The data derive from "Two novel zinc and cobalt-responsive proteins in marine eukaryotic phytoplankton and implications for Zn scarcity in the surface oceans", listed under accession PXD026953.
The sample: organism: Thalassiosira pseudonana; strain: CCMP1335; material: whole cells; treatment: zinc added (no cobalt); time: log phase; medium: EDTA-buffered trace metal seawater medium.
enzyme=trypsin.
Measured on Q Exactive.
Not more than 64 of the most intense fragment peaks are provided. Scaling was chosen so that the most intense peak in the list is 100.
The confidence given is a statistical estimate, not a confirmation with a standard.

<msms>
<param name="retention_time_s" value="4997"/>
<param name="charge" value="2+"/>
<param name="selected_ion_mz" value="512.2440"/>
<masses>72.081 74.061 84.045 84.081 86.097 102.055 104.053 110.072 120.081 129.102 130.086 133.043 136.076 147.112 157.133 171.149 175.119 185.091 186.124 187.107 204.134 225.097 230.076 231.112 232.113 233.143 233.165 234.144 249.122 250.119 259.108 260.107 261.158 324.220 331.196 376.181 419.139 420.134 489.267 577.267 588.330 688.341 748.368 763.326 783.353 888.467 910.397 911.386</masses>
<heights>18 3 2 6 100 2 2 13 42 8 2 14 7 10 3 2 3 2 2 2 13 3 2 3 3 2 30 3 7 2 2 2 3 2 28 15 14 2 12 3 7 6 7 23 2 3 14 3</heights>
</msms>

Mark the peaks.
84.045 = immonium E-H2O; 84.081 = immonium K-NH3; 86.097 = immonium L/I; 102.055 = immonium E; 104.053 = immonium M; 120.081 = immonium F; 129.102 = y1-H2O; 130.086 = y1-NH3; 147.112 = y1; 185.091 = int PS; 233.165 = a2; 234.144 = y2; 261.158 = b2; 331.196 = y3; 577.267 = y5; 763.326 = y7; 910.397 = y8

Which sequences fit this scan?
IFGEMDPSK (99%)

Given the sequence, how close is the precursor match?
Calculated m/z: 512.2444; error: -0.8 ppm.

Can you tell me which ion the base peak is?
What appears at m/z 86.097 is immonium L/I, namely the immonium ion of leucine or isoleucine.

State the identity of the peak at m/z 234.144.
Assignment for m/z 234.144: y2, i.e. the last 2 residues (SK), charge 1+.